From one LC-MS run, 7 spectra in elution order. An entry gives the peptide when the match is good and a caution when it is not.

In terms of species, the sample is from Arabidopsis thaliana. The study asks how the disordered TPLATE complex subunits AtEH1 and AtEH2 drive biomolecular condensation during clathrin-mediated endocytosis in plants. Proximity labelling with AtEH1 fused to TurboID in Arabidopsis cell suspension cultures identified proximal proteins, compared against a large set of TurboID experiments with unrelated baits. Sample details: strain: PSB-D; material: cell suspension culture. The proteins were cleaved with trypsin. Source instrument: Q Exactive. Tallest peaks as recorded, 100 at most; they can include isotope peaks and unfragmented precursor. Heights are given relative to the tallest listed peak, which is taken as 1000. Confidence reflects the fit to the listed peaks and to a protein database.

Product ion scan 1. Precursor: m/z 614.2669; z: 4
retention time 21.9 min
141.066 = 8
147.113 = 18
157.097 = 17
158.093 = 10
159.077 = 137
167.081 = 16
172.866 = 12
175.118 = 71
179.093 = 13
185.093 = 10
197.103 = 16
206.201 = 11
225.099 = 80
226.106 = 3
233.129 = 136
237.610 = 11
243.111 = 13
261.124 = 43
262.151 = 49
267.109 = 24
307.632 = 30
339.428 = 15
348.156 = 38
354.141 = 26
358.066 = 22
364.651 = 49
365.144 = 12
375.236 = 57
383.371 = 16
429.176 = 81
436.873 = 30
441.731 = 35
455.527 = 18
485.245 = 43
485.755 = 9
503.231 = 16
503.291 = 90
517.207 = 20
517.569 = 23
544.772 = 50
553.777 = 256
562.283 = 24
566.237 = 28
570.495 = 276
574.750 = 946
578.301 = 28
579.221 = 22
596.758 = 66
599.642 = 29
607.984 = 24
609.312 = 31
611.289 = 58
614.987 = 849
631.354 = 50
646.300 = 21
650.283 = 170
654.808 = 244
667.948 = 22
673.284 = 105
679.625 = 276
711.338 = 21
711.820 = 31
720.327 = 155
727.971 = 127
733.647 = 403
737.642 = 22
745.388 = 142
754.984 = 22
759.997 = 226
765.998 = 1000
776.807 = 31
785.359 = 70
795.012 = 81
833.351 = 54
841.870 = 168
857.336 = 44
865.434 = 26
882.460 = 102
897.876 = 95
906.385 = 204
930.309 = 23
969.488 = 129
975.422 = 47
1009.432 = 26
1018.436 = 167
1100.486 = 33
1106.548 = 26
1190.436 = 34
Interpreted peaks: 175.118 = y1 +R, 262.151 = y2 +S, 375.236 = y3 +I, 503.291 = y4 +Q, 631.354 = y5 +Q, 882.460 = y7 +HN, 441.731 = y7++, 969.488 = y8 +S, 485.245 = y8++, 1106.548 = y9 +H, 553.777 = y9++, 611.289 = y10++ +D, 654.808 = y11++ +S, 436.873 = y11+++, 720.327 = y12++ +M, 841.870 = y14++ +NE, 906.385 = y15++ +E, 650.283 = y16+++ +H, 1018.436 = y17++ +S, 733.647 = y18+++ +Y, 765.998 = y19+++ +P, 574.750 = y19++++, 795.012 = y20+++ +S, 159.077 = b2 +AS, 158.093 = y1-NH3, 865.434 = y7-NH3, 544.772 = y9-H2O++, 711.820 = y12-NH3++, 833.351 = y14-NH3++, 897.876 = y15-NH3++, 1009.432 = y17-H2O++, 141.066 = b2-H2O, 157.097 = internal-SP-CO, 167.081 = internal-SP-H2O, 185.093 = internal-SP, 197.103 = internal-SH-CO, 225.099 = internal-SH, 233.129 = internal-PY-CO, 243.111 = internal-NQ, 261.124 = internal-PY, 267.109 = internal-HE, 348.156 = internal-SPY, 354.141 = internal-SHE, 517.207 = internal-YSHE
Top candidate: ASPYSHENEMSDHSHNQQISR
Match probability: 0.50
Next best: ASPYSHENEMSDHSHNQQLSR (0.50)

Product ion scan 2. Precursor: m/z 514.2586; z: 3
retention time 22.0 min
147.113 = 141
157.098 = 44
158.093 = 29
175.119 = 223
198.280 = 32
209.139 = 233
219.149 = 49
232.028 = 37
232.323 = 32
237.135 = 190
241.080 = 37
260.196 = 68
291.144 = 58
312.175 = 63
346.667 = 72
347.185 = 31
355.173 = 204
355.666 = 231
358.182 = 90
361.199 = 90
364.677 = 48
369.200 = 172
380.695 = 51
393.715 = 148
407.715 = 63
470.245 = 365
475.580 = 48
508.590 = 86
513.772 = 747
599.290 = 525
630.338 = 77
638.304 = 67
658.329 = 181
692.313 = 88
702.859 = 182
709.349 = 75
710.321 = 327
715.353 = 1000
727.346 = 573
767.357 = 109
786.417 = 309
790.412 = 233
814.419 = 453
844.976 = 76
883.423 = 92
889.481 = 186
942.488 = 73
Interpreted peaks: 175.119 = y1 +R, 312.175 = y2 +H, 369.200 = y3 +G, 470.245 = y4 +T, 599.290 = y5 +E, 727.346 = y6 +Q, 883.423 = y8 +GV, 361.199 = b3 +GFR, 658.329 = b6 +PAE, 715.353 = b7 +G, 358.182 = b7++, 814.419 = b8 +V, 407.715 = b8++, 942.488 = b9 +Q, 158.093 = y1-NH3, 291.144 = y5-H2O++, 709.349 = y6-H2O, 710.321 = y6-NH3, 355.173 = y6-H2O++, 355.666 = y6-NH3++, 630.338 = a6, 508.590 = p-NH3+++, 157.098 = internal-GV
Top candidate: GFRPAEGVQETGHR
Match probability: 0.99
Chemical formula: C65H101N23O21; Monoisotopic mass: 1539.7542 Da; Residues the ladder does not order: G1-R3, P4-E6

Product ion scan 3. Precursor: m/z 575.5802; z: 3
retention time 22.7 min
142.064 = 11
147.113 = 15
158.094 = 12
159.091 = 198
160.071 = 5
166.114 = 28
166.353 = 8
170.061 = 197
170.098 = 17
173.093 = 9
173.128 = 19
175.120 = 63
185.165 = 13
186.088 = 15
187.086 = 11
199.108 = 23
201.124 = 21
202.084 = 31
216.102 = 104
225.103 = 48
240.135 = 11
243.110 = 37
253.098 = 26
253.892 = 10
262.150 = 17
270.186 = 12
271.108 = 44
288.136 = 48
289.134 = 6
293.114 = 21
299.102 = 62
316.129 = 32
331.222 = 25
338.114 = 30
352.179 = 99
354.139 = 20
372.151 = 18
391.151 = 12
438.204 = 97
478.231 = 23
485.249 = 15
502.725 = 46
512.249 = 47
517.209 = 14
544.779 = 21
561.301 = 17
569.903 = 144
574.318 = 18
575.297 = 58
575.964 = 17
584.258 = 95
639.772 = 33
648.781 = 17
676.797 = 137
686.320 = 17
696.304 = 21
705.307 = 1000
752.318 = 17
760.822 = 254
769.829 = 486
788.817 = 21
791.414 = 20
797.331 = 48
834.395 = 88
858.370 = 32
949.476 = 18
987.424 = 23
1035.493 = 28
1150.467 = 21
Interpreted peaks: 175.120 = y1 +R, 331.222 = y2 +R, 166.114 = y2++, 352.179 = y5++ +ENE, 438.204 = y7++ +GD, 502.725 = y8++ +E, 584.258 = y9++ +Y, 676.797 = y11++ +GQ, 705.307 = y12++ +G, 769.829 = y13++ +E, 316.129 = b2 +WE, 158.094 = y1-NH3, 686.320 = y5-NH3, 858.370 = y7-NH3, 987.424 = y8-NH3, 639.772 = y10-NH3++, 696.304 = y12-H2O++, 760.822 = y13-H2O++, 288.136 = a2, 569.903 = p-NH3+++, 186.088 = internal-GQ, 243.110 = internal-GGQ, 293.114 = internal-YE, 372.151 = internal-EGGQ, 159.091 = immonium W
Top candidate: WEGGQYEGDENERR
Match probability: 0.99
Chemical formula: C71H101N23O28; Monoisotopic mass: 1723.7186 Da; Residues the ladder does not order: G4-Q5, G8-D9, E10-E12

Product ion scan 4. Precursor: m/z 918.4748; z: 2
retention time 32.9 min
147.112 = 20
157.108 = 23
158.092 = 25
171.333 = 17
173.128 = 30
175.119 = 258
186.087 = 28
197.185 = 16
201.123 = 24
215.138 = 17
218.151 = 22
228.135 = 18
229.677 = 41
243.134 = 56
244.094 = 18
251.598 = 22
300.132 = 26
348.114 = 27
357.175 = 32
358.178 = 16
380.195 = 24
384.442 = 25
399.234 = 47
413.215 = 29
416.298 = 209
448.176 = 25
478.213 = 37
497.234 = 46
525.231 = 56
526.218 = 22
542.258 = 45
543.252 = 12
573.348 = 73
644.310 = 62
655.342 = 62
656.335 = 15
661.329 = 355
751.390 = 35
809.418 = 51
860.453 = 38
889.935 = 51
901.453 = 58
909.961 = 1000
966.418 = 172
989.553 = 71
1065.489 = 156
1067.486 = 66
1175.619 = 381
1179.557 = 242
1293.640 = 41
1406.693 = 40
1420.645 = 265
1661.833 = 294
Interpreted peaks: 175.119 = y1 +R, 416.298 = y3 +LK, 860.453 = y7, 1175.619 = y10 +LAM, 399.234 = b3 +RLE, 661.329 = b5 +FD, 1420.645 = b12, 1661.833 = b14 +LK, 157.108 = y1-H2O, 158.092 = y1-NH3, 644.310 = b5-NH3, 909.961 = p-NH3++, 215.138 = internal-LE-CO, 243.134 = internal-LE
Top candidate: RLEFDLAMQSNDLKR
Match probability: 0.90
Chemical formula: C78H130N24O25S; Monoisotopic mass: 1834.9360 Da; Residues the ladder does not order: R1-E3, F4-D5, L6-M8, Q9-D12, L13-K14

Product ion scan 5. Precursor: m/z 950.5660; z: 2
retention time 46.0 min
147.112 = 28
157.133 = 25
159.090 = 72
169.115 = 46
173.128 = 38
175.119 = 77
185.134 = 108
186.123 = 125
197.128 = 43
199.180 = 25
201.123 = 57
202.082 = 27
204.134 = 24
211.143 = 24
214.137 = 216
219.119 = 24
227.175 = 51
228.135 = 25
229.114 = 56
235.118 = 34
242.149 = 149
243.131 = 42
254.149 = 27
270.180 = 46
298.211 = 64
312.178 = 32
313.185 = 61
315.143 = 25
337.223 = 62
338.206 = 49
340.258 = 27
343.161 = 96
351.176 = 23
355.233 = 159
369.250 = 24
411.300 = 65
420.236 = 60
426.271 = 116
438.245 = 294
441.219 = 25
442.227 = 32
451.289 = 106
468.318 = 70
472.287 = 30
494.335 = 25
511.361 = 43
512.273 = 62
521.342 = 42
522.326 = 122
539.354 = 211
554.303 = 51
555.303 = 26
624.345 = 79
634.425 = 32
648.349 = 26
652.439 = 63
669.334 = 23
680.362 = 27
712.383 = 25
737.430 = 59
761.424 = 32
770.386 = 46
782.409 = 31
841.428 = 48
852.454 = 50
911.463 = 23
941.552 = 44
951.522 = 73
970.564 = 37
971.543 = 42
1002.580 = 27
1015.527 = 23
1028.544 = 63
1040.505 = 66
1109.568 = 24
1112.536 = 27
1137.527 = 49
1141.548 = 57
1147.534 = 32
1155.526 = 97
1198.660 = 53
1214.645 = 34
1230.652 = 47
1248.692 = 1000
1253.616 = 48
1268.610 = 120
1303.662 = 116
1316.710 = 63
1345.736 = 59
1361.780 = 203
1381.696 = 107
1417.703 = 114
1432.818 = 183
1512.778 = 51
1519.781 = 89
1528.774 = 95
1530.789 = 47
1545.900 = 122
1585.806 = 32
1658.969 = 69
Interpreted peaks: 147.112 = y1 +K, 204.134 = y2 +G, 438.245 = y4 +PH, 624.345 = y6 +SV, 737.430 = y7 +I, 852.454 = y8 +D, 1248.692 = y12, 1361.780 = y13 +L, 1432.818 = y14 +A, 1545.900 = y15 +L, 1658.969 = y16 +L, 242.149 = b2 +QI, 355.233 = b3 +L, 468.318 = b4 +L, 539.354 = b5 +A, 652.439 = b6 +L, 186.123 = y2-H2O, 420.236 = y4-H2O, 337.223 = b3-H2O, 338.206 = b3-NH3, 451.289 = b4-NH3, 521.342 = b5-H2O, 522.326 = b5-NH3, 634.425 = b6-H2O, 511.361 = a5, 941.552 = p-H2O++, 173.128 = internal-SL-CO, 197.128 = internal-VP, 199.180 = internal-IL-CO, 201.123 = internal-SL, 211.143 = internal-LP, 227.175 = internal-IL, 235.118 = internal-PH, 298.211 = internal-LLA, 340.258 = internal-ILL, 512.273 = internal-PSLVD
Top candidate: QILLALPSLVDISVPHGK
Match probability: 0.99
Chemical formula: C88H150N22O24; Monoisotopic mass: 1899.1193 Da; Residues the ladder does not order: Q1-I2, P7-V10, S13-V14, P15-H16

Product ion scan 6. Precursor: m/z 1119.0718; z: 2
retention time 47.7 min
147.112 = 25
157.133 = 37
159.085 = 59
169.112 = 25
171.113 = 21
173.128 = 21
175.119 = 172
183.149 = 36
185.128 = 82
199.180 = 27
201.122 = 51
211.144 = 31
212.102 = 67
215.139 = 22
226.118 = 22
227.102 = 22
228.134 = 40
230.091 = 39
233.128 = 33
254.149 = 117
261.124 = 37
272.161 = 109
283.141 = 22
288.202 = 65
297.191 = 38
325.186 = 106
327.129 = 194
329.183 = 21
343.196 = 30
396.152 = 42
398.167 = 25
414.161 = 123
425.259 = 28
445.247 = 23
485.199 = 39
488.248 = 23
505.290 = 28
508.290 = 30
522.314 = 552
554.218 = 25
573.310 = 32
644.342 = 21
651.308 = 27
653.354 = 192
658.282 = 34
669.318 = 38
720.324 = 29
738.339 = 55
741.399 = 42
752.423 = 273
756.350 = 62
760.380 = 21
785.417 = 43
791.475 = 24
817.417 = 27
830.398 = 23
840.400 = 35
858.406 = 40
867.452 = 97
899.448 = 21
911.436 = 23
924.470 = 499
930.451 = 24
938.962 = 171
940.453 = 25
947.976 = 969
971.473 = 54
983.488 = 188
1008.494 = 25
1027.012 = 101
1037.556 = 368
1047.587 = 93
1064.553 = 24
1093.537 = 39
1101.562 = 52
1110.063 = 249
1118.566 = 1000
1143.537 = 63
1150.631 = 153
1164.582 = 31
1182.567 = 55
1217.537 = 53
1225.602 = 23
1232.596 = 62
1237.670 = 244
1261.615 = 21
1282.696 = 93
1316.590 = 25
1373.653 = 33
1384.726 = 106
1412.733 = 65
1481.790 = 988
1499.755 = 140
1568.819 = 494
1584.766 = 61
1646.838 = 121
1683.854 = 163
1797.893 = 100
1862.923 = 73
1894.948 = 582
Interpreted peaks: 175.119 = y1 +R, 288.202 = y2 +L, 425.259 = y3 +H, 522.314 = y4 +P, 653.354 = y5 +M, 752.423 = y6 +V, 867.452 = y7 +D, 924.470 = y8 +G, 1037.556 = y9 +L, 1150.631 = y10 +L, 1237.670 = y11 +S, 1384.726 = y12 +F, 1481.790 = y13 +P, 741.399 = y13++, 1568.819 = y14 +S, 1683.854 = y15 +D, 1797.893 = y16 +N, 899.448 = y16++, 1894.948 = y17 +P, 947.976 = y17++, 983.488 = y18++ +A, 1027.012 = y19++ +S, 185.128 = b2 +LA, 272.161 = b3 +S, 343.196 = b4 +A, 669.318 = b7 +PND, 756.350 = b8 +S, 505.290 = y4-NH3, 938.962 = y17-H2O++, 254.149 = b3-H2O, 325.186 = b4-H2O, 651.308 = b7-H2O, 738.339 = b8-H2O, 1182.567 = b12-H2O, 157.133 = a2, 1110.063 = p-H2O++, 171.113 = internal-LG, 173.128 = internal-SL-CO, 201.122 = internal-SL, 212.102 = internal-PN, 283.141 = internal-APN, 327.129 = internal-PND, 398.167 = internal-APND, 414.161 = internal-PNDS, 445.247 = internal-PFSL, 658.282 = internal-PNDSPF
Top candidate: LASAPNDSPFSLLGDVMPHLR
Match probability: 0.99
Chemical formula: C99H157N27O30S; Monoisotopic mass: 2236.1310 Da; Residues the ladder does not order: L1-A2

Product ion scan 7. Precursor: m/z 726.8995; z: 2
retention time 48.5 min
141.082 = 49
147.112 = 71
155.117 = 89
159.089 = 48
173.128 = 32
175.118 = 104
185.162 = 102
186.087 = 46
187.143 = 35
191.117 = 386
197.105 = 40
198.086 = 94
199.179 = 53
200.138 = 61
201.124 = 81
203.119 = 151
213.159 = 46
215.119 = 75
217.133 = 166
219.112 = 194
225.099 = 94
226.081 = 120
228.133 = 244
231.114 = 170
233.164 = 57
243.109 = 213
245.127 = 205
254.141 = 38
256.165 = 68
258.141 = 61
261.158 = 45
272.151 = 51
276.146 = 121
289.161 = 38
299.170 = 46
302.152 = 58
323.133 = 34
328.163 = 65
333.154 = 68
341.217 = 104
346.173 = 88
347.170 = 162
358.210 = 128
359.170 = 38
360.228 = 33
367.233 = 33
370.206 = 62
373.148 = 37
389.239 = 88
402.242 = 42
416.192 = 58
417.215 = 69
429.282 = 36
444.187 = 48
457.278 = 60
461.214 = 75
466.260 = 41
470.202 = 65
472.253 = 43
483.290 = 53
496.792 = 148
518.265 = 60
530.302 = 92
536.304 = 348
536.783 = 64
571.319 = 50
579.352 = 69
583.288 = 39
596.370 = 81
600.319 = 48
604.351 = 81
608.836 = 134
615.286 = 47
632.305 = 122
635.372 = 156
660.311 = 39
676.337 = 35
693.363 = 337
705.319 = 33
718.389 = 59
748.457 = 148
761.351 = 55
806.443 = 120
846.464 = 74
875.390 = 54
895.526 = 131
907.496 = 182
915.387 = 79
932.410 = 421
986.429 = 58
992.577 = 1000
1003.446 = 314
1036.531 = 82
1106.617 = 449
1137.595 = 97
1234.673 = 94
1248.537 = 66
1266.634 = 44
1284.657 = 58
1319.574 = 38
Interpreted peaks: 147.112 = y1 +K, 389.239 = y3 +LE, 536.304 = y4 +F, 635.372 = y5 +V, 748.457 = y6 +L, 895.526 = y7 +F, 992.577 = y8 +P, 496.792 = y8++, 1106.617 = y9 +N, 1234.673 = y10 +Q, 219.112 = b2 +AF, 347.170 = b3 +Q, 461.214 = b4 +N, 258.141 = y2-H2O, 608.836 = y10-H2O++, 444.187 = b4-NH3, 191.117 = a2, 358.210 = internal-PFL, 359.170 = internal-NPF, 360.228 = internal-FLV, 457.278 = internal-PFLV, 472.253 = internal-NPFL, 604.351 = internal-PFLVF
Top candidate: AFQNPFLVFLEK
Match probability: 0.99
Chemical formula: C72H105N15O17; Monoisotopic mass: 1451.7813 Da; Residues the ladder does not order: A1-F2, L10-E11
Apparently also in the isolation window: LNLAALIFANMAGNENTQNR (3+), giving 175.118 = y1, 228.133 = b2, 289.161 = y2, 341.217 = b3, 417.215 = y3, 483.290 = b5, 518.265 = y4, 596.370 = b6, 632.305 = y5, 761.351 = y6, 875.390 = y7, 932.410 = y8, 1003.446 = y9, 1248.537 = y11, 1319.574 = y12